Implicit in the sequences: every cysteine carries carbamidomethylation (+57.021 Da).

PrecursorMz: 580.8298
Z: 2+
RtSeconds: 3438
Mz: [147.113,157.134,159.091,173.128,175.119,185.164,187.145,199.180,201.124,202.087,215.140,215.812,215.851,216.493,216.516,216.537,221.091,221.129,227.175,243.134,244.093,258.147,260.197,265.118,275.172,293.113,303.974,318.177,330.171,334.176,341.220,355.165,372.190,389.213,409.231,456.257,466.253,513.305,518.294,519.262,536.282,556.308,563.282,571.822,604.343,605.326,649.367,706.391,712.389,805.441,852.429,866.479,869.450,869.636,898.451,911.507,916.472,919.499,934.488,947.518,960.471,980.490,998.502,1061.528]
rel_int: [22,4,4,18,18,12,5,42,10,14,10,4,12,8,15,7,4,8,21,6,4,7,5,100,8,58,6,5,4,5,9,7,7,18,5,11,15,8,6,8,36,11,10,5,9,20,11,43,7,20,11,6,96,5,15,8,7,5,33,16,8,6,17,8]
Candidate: LLESISSLNGK [0.99]
Modified residues: none | Matched intensity: 20% | Source protein: U3 small nucleolar RNA-associated protein 14 homolog A (UTP14A, Q3T0Q8) | Protein positions: 47-57 | Protein's organism: Bos taurus | Neutral mass: 1159.645 Da | Order not shown by the fragments: S4-I5, S7-L8, N9-G10
Fragment matches: y1 at 147.113, a2 at 199.180, b2 at 227.175, y3 at 318.177, y5 at 518.294, precursor-H2O²⁺ at 571.822, y6 at 605.326, b7-H2O at 712.389, y8 at 805.441, y9-H2O at 916.472, y9 at 934.488
Another precursor seems to contribute: YEYGIFNQK (2+), giving y2 at 275.172, b2 at 293.113, y3 at 389.213, y4 at 536.282, y5 at 649.367, y6 at 706.391, y7 at 869.450

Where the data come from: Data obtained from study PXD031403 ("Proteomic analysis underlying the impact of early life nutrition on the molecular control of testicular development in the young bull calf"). Origin (species): Bos taurus. The sample: material: testes parenchyma. The proteins had been digested by trypsin. Tandem mass spectra were obtained on Q Exactive by means of HCD fragmentation.